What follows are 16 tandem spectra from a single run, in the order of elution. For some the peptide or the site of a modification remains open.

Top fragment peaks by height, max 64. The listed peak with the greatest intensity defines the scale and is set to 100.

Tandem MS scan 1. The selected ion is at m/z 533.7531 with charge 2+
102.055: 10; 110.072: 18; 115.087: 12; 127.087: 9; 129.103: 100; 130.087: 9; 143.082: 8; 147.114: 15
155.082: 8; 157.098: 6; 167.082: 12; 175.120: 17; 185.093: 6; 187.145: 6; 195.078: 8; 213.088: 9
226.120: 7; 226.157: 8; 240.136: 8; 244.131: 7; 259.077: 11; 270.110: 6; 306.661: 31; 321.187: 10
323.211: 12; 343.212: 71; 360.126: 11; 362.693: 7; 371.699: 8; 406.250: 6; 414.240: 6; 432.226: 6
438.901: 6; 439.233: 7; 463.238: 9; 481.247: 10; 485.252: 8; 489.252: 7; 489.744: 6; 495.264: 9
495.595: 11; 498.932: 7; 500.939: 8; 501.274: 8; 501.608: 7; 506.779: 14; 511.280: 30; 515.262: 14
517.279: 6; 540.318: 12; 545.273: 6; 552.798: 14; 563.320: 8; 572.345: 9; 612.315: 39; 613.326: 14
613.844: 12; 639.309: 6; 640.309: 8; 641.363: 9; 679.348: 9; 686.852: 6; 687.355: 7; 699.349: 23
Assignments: none
Candidate: unknown

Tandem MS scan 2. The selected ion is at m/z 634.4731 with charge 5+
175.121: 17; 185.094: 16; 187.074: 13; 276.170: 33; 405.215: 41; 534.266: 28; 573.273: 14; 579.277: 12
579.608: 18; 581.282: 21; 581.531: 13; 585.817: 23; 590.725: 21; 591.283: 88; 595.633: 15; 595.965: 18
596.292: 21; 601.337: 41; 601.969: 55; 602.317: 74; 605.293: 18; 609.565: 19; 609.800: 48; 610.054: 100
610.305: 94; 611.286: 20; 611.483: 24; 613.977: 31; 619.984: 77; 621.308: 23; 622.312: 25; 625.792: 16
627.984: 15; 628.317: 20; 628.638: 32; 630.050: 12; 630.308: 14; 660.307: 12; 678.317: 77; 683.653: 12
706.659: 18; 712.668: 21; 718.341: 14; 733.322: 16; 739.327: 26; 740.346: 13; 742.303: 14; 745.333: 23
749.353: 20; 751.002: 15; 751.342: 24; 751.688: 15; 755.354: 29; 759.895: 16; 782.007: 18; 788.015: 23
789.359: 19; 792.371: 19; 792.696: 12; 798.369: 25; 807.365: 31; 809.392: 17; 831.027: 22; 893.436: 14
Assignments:
- 175.12: y(1)
- 276.17: y(2)
- 405.22: y(3)
- 534.27: y(4)
- 591.28: y(5)
- 678.32: y(6)
- 807.37: y(7)
- 745.33: y(19)+++
- 187.07: b(2)
- 788.02: b(20)+++
- 831.03: b(21)+++
- 573.27: y(5)-H2O
- 660.31: y(6)-H2O
- 789.36: y(7)-H2O
Candidate: ADAHS[+79.9663]MELEEKTHSREQSSQESGEETR - 35%; ADAHSMELEEKTHSREQSS[+79.9663]QESGEETR - 20%; ADAHSMELEEKTHSREQS[+79.9663]SQESGEETR - 20%; ADAHSMELEEKTHS[+79.9663]REQSSQESGEETR - 10%
Same sequence; the site is what is uncertain.
Source protein: Secretogranin-1 (Chgb, P16014); Protein positions: 216-242

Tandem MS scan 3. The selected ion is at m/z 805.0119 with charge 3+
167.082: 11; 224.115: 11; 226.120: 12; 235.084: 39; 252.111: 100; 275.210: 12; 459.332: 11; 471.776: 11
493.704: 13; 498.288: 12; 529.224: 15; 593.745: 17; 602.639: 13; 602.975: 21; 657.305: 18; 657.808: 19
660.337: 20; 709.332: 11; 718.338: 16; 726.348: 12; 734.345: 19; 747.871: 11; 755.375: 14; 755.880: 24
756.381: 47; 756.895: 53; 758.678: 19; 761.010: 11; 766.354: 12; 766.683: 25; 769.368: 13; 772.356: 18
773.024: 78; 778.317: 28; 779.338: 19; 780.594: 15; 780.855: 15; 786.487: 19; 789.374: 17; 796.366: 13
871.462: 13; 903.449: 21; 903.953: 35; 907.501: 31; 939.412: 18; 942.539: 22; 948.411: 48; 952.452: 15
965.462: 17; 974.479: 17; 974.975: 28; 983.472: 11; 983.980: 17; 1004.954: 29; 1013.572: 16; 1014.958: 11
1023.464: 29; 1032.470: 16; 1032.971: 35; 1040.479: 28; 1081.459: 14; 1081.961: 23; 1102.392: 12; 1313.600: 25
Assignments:
- 275.21: y(2)
- 459.33: y(4)
- 786.49: y(9)
- 769.37: y(16)++
- 1081.46: y(22)++
- 252.11: b(2)
- 1102.39: b(10)
- 942.54: y(11)-H3PO4
- 471.78: y(11)-H3PO4++
- 1013.57: y(12)-H3PO4
- 1032.47: y(22)-H3PO4++
- 235.08: b(2)-NH3
- 778.32: b(8)-H3PO4
- 224.12: a(2)
- 772.36: prec-H3PO4+++
- 1032.97: y(22)-H3PO4++ isotope
- 1081.96: y(22)++ isotope
Candidate: NHPGSDTS[+79.9663]PEAEASS[+79.9663]GGGGVALKK - 40%; NHPGSDTS[+79.9663]PEAEAS[+79.9663]SGGGGVALKK - 20%; NHPGS[+79.9663]DTSPEAEASS[+79.9663]GGGGVALKK - 15%; NHPGS[+79.9663]DTSPEAEAS[+79.9663]SGGGGVALKK - 5%
Same sequence; the site is what is uncertain.
Source protein: Large neutral amino acids transporter small subunit 2 (Slc7a8, Q9QXW9); Protein positions: 14-37

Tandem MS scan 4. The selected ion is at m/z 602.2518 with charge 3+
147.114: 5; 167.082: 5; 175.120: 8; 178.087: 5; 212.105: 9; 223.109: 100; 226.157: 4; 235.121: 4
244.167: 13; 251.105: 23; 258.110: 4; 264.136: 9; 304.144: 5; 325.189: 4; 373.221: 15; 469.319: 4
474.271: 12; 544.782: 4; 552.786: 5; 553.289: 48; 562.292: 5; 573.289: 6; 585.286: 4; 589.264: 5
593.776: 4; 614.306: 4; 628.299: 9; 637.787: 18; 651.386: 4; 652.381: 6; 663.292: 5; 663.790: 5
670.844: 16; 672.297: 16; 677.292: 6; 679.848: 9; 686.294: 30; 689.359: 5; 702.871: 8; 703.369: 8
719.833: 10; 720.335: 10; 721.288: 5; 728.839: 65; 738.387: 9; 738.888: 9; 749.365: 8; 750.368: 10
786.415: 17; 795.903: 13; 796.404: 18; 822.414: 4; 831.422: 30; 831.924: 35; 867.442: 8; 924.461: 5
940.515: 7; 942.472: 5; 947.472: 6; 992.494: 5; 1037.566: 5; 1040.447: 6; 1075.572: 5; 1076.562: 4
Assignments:
- 175.12: y(1)
- 373.22: y(3)
- 474.27: y(4)
- 689.36: y(6)
- 786.42: y(7)
- 1040.45: y(9)
- 589.26: y(10)++
- 637.79: y(11)++
- 721.29: y(12)++
- 251.11: b(2)
- 942.47: y(9)-H3PO4
- 672.30: y(12)-H3PO4++
- 728.84: y(13)-H3PO4++
- 223.11: a(2)
Candidate: SYIS[+79.9663]PHSS[+79.9663]PSQTPTR - 85%; SYIS[+79.9663]PHS[+79.9663]SPSQTPTR - 15%
Same sequence; the site is what is uncertain.
Formula: C70H111N21O31P2; Calculated monoisotopic mass: 1803.7230 Da; Source protein: Autophagy related 2B (Atg2b, A0A1Y7VNP1); Protein positions: 415-429

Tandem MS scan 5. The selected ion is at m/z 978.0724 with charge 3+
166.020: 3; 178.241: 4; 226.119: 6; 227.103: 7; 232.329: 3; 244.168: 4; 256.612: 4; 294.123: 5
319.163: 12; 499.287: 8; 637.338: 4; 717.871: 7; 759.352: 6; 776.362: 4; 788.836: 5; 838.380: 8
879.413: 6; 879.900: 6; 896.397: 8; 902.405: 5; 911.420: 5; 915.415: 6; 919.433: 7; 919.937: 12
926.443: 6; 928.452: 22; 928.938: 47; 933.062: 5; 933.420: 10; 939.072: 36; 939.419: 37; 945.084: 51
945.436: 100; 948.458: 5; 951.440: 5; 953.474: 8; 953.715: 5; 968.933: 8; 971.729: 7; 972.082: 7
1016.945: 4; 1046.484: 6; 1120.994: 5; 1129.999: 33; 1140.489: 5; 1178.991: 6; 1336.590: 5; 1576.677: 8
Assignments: none
Candidate: unknown

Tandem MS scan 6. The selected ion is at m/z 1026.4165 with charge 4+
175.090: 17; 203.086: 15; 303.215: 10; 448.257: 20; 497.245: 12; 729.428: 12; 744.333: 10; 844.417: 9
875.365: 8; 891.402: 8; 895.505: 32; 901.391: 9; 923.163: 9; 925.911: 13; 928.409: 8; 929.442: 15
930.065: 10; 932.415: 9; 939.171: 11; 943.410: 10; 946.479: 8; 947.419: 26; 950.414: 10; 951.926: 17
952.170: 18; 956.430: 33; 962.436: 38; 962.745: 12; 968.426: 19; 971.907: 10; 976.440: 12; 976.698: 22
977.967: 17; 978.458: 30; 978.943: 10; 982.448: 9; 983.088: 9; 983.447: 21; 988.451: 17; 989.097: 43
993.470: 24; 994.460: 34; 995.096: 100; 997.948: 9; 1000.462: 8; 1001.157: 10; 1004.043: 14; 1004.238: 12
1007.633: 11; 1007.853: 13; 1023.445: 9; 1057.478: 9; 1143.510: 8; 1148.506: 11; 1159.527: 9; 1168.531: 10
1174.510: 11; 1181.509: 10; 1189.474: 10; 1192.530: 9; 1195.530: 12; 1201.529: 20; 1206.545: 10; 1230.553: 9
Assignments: none
Candidate: no peptide assigned

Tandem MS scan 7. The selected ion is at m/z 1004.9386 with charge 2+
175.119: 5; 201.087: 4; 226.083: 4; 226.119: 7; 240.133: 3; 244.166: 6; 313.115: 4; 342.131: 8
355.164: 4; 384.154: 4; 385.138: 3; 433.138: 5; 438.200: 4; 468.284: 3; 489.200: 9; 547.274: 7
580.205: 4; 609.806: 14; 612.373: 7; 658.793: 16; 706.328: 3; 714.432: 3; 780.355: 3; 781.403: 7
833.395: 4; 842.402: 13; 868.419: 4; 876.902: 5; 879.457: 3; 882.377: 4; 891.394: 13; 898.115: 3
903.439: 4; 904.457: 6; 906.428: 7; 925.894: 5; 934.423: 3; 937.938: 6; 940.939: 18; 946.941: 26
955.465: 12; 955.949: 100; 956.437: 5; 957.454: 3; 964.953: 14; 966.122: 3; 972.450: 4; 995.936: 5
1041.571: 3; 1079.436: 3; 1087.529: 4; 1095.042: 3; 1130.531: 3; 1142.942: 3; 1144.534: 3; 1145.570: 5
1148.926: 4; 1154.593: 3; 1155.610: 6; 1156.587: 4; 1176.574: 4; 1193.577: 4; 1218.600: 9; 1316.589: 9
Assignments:
- 175.12: y(1)
- 468.28: y(3)
- 781.40: y(6)
- 1316.59: y(11)
- 658.79: y(11)++
- 433.14: b(3)
- 580.21: b(4)
- 1218.60: y(11)-H3PO4
- 609.81: y(11)-H3PO4++
- 706.33: y(12)-H2O++
- 780.36: y(13)-NH3++
- 956.44: b(8)-H2O
- 955.95: prec-H3PO4++
- 995.94: prec-H2O++
Candidate: [+42.0106]-TEC[+57.0215]FLPPSSS[+79.9663]PSEHRR - 45%; [+42.0106]-TEC[+57.0215]FLPPS[+79.9663]SSPSEHRR - 35%; [+42.0106]-TEC[+57.0215]FLPPSS[+79.9663]SPSEHRR - 5%
Same sequence; the site is what is uncertain.
Source protein: RalA-binding protein 1 (Ralbp1, Q62172); Protein positions: 2-17

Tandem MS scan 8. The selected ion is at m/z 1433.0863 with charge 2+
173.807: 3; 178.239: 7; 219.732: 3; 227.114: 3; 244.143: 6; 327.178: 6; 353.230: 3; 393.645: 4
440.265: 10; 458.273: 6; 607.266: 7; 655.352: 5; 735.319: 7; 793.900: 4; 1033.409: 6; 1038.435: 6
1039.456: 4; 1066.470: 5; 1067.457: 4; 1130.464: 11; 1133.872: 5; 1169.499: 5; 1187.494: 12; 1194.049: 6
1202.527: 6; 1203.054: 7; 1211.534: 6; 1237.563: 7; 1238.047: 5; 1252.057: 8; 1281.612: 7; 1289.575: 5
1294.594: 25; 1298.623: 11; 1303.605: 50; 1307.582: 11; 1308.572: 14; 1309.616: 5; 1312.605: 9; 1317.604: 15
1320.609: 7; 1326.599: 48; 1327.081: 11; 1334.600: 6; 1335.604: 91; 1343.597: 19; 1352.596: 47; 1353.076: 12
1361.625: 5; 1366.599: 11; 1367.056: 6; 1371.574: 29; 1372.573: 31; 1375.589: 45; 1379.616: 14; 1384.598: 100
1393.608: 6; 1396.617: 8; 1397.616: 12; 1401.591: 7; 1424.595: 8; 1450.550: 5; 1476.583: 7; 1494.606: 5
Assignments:
- 1033.41: y(9)
- 1130.46: y(10)
- 1187.49: y(11)
- 1371.57: y(13)
- 1494.61: b(13)
- 1066.47: y(10)-CH4SO
- 1169.50: y(11)-H2O
- 1307.58: y(13)-CH4SO
- 327.18: b(3)-H3PO4
- 440.27: b(4)-H3PO4
- 607.27: b(5)-H3PO4
- 735.32: b(6)-H3PO4
- 1038.44: b(9)-H3PO4
- 1396.62: b(13)-H3PO4
- 1476.58: b(13)-H2O
- 1424.60: prec-NH3++
- 1372.57: y(13) isotope
- 1397.62: b(13)-H3PO4 isotope
Candidate: S[+79.9663]RTLS[+79.9663]QSSESGTLPSGPPGHTM[+15.9949]EVSC[+57.0215] - 35%; S[+79.9663]RTLSQSS[+79.9663]ESGTLPSGPPGHTM[+15.9949]EVSC[+57.0215] - 25%; S[+79.9663]RTLSQS[+79.9663]SESGTLPSGPPGHTM[+15.9949]EVSC[+57.0215] - 15%; S[+79.9663]RTLSQSSES[+79.9663]GTLPSGPPGHTM[+15.9949]EVSC[+57.0215] - 5%
Same sequence; the site is what is uncertain.
Source protein: Protein NDRG2 (Ndrg2, Q9QYG0); Protein positions: 346-371

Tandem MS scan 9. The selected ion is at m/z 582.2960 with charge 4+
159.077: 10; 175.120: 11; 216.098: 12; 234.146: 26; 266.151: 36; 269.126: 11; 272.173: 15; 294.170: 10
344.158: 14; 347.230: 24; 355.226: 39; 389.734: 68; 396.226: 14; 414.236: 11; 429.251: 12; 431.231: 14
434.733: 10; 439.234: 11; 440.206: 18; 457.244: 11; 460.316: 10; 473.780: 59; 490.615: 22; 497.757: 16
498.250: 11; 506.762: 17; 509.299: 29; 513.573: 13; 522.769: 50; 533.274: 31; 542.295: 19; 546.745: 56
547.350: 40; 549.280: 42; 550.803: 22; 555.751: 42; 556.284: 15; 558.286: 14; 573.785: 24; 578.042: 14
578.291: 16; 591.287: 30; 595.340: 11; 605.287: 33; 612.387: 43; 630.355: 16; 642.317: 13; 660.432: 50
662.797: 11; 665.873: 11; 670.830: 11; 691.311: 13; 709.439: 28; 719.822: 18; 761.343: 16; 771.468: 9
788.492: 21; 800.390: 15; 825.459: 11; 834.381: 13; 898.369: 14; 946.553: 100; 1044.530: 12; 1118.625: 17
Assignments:
- 234.15: y(2)
- 347.23: y(3)
- 460.32: y(4)
- 547.35: y(5)
- 660.43: y(6)
- 788.49: y(7)
- 946.55: y(9)
- 473.78: y(9)++
- 294.17: b(2)
- 431.23: b(3)
- 440.21: b(7)++
- 555.75: b(10)++
- 605.29: b(11)++
- 513.57: b(15)+++
- 771.47: y(7)-NH3
- 550.80: y(11)-NH3++
- 434.73: b(8)-H3PO4++
- 506.76: b(10)-H3PO4++
- 546.75: b(10)-H2O++
- 761.34: b(15)-NH3++
- 578.04: prec-NH3++++
- 159.08: AS internal
- 216.10: GGT internal
- 344.16: GGTQ internal
- 578.29: prec-NH3++++ isotope
Candidate: HRHPS[+79.9663]LASSGVNGGTQLSILSK - 85%
Formula: C95H161N32O34P; Calculated monoisotopic mass: 2325.1591 Da; Source protein: Pituitary adenylate cyclase-activating polypeptide type I receptor (Adcyap1r1, P70205); Protein positions: 458-479

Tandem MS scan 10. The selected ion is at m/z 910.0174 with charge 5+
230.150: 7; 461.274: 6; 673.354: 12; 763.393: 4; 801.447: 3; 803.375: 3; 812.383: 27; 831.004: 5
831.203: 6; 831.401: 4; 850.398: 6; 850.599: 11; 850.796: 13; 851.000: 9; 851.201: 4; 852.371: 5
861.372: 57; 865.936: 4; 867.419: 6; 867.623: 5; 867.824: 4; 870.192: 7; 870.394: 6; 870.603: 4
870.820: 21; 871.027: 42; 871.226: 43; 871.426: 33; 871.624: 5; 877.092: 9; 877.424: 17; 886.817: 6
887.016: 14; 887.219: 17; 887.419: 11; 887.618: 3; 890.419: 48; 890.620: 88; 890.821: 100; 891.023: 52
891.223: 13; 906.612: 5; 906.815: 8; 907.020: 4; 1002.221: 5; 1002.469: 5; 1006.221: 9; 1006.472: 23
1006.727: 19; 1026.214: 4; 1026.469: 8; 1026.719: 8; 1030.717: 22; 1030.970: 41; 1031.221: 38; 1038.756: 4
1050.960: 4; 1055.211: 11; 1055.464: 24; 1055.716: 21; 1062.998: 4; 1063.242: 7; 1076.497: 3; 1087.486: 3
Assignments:
- 461.27: y(4)
- 673.35: y(6)
- 801.45: y(7)
- 1038.76: y(26)+++
- 877.42: y(15)-H2O++
- 890.42: prec-H3PO4^5
- 906.61: prec-NH3^5
- 890.62: prec-H3PO4^5 isotope
- 890.82: prec-H3PO4^5 2nd isotope
- 891.02: prec-H3PO4^5 3rd isotope
- 906.82: prec-NH3^5 isotope
- 907.02: prec-NH3^5 2nd isotope
Candidate: VTKPDLVHQEAVDKEES[+79.9663]YESSGEHESLTMES[+79.9663]LKPDEGKK - 10%; VT[+79.9663]KPDLVHQEAVDKEESYESSGEHESLTMES[+79.9663]LKPDEGKK - 5%; VTKPDLVHQEAVDKEESYES[+79.9663]SGEHESLTMES[+79.9663]LKPDEGKK - 5%; VTKPDLVHQEAVDKEESYESSGEHES[+79.9663]LTMES[+79.9663]LKPDEGKK - 5%
Same sequence; the site is what is uncertain.

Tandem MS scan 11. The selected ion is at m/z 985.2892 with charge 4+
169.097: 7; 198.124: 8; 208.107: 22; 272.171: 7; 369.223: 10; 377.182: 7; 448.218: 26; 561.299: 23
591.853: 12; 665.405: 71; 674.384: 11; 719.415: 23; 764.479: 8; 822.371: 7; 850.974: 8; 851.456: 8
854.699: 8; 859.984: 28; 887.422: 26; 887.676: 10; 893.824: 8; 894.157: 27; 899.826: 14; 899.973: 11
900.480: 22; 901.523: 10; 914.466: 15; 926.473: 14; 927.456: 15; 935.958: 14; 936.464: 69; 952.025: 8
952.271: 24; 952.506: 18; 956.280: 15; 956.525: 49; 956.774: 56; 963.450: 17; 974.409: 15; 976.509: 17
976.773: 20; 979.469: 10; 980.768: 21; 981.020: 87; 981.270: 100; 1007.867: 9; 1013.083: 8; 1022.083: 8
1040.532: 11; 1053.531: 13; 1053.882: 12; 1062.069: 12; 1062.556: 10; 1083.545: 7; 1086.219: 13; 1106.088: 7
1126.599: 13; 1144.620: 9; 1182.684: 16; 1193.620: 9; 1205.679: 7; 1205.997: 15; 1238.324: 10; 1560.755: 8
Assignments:
- 272.17: y(2)
- 369.22: y(3)
- 665.41: y(6)
- 764.48: y(7)
- 901.52: y(8)
- 1182.68: y(11)
- 591.85: y(11)++
- 719.42: y(14)++
- 851.46: y(16)++
- 899.97: y(17)++
- 1062.07: y(20)++
- 926.47: y(27)+++
- 1040.53: y(31)+++
- 1206.00: y(36)+++
- 1238.32: y(37)+++
- 850.97: y(17)-H3PO4++
- 1013.08: y(20)-H3PO4++
- 208.11: b(2)-H2O
- 377.18: b(4)-NH3
- 448.22: b(5)-NH3
- 561.30: b(6)-NH3
- 674.38: b(7)-NH3
- 1144.62: b(12)-NH3
- 198.12: a(2)
- 980.77: prec-H2O++++
- 981.02: prec-NH3++++
- 900.48: y(17)++ isotope
- 981.27: prec-NH3++++ isotope
Candidate: QPPAALIKPASSPPSQSASPVKPPS[+79.9663]PGTPALHVPAKPPR - 65%; QPPAALIKPASSPPSQSAS[+79.9663]PVKPPSPGTPALHVPAKPPR - 10%; QPPAALIKPASS[+79.9663]PPSQSASPVKPPSPGTPALHVPAKPPR - 5%
Same sequence; the site is what is uncertain.
Source protein: Caskin-1 (Caskin1, Q6P9K8); Protein positions: 1308-1346

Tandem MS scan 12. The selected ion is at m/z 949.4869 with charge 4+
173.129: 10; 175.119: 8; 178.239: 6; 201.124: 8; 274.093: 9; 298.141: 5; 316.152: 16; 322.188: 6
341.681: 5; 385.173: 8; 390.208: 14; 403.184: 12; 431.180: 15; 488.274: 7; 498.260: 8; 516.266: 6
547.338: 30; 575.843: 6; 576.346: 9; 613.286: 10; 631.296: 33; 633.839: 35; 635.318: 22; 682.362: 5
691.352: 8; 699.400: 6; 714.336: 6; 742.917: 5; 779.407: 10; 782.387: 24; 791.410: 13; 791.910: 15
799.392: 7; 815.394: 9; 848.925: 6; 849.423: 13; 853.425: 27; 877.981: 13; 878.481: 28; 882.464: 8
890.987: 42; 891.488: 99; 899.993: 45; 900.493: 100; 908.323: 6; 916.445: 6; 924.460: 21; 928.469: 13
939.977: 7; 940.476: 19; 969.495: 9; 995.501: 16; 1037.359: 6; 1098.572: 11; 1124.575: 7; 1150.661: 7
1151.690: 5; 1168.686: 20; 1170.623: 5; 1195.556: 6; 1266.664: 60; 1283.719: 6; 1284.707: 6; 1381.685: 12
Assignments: none
Candidate: no peptide assigned

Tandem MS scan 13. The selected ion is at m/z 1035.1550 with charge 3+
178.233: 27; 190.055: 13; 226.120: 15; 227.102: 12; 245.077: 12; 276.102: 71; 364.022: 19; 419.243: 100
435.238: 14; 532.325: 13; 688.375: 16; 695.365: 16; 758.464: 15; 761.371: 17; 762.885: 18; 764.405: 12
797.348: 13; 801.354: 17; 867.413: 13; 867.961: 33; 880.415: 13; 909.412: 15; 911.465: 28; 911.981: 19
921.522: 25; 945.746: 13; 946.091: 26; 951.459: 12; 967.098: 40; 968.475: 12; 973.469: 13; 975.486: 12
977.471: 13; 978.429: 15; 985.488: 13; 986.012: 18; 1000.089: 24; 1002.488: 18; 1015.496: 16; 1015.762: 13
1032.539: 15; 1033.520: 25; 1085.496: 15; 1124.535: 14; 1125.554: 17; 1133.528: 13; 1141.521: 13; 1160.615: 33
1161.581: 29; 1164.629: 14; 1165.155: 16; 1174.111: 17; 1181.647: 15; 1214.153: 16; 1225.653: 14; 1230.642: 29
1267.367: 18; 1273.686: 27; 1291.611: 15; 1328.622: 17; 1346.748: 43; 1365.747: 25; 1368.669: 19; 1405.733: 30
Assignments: none
Candidate: none found

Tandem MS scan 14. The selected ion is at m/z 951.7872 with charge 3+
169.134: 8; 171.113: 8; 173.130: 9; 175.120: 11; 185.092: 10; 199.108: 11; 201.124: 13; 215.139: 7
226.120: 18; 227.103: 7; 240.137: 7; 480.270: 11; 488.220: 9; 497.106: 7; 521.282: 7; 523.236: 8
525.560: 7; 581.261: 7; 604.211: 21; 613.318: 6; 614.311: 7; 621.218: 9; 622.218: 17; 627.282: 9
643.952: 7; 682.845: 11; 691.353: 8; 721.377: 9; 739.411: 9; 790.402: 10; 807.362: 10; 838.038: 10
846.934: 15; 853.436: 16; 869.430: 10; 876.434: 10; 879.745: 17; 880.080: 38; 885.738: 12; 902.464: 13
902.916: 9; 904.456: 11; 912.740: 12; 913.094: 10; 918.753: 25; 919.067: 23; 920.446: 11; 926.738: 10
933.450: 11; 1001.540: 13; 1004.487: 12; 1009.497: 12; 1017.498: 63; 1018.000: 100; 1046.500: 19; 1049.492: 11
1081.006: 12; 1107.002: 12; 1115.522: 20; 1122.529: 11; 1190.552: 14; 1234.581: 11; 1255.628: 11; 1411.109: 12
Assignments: none
Candidate: no peptide assigned

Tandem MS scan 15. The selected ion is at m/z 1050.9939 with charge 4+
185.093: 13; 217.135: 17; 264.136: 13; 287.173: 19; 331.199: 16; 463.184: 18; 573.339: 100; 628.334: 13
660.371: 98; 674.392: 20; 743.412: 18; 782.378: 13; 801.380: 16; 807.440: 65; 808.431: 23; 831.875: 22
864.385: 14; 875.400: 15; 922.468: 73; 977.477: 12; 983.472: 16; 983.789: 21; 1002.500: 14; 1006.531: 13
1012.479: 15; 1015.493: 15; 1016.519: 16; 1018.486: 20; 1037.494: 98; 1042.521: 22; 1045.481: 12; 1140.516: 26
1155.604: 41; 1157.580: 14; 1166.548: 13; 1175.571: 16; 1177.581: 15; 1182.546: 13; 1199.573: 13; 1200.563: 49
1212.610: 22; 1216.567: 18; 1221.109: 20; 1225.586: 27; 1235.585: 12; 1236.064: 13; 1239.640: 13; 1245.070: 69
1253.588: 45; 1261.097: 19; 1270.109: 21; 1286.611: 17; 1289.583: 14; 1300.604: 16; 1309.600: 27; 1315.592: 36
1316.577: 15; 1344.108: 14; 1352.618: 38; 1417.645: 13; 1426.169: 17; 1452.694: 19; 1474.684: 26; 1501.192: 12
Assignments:
- 573.34: y(5)
- 287.17: y(5)++
- 660.37: y(6)
- 807.44: y(7)
- 922.47: y(8)
- 1037.49: y(9)
- 1200.56: y(10)
- 1315.59: y(11)
- 831.88: y(14)++
- 875.40: y(15)++
- 1216.57: y(22)++
- 1245.07: y(23)++
- 1352.62: y(25)++
- 1426.17: y(26)++
- 1474.68: y(27)++
- 674.39: b(6)
- 1140.52: b(10)
- 1253.59: b(11)
- 1270.11: b(24)++
- 1501.19: b(28)++
- 1182.55: y(10)-H2O
- 1236.06: y(23)-H2O++
- 1300.60: y(24)-NH3++
- 1344.11: y(25)-NH3++
- 1417.65: y(26)-NH3++
- 743.41: b(7)-H3PO4
- 1042.52: b(10)-H3PO4
- 1155.60: b(11)-H3PO4
- 1235.59: b(11)-H2O
- 1221.11: b(24)-H3PO4++
- 1261.10: b(24)-H2O++
- 185.09: PS internal
- 463.18: PSYD internal
Candidate: VKEFGIS[+79.9663]PSDIPFSQGGGSRPDLSPSYDYDDFSPSITR - 85%
Formula: C183H271N46O66P; Calculated monoisotopic mass: 4199.9001 Da; Source protein: Isoform 1 of Kinesin-like protein KIF2A (Kif2a, P28740-1); Protein positions: 522-559

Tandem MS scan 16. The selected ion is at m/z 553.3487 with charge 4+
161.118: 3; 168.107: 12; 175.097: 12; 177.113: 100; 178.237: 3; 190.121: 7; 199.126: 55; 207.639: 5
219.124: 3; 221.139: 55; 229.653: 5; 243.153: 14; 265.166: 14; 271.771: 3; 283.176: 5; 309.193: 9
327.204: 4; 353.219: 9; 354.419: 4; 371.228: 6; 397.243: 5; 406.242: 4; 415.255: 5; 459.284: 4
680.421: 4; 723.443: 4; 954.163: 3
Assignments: none
Candidate: unidentified

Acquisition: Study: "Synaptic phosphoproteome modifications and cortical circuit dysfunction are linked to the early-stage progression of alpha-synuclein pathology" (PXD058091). Species sampled: Mus musculus. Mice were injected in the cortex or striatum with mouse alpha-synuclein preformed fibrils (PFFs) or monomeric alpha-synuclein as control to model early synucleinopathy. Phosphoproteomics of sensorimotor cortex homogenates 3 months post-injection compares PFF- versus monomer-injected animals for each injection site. Sample details: strain: C57; material: sensorimotor cortex homogenate; treatment: alpha-synuclein preformed fibrils; time: 3 months post-injection; extract: phosphopeptide enrichment (PolyMAC). The proteins underwent trypsin digestion. Fragmentation: HCD; instrument: Orbitrap Fusion Lumos.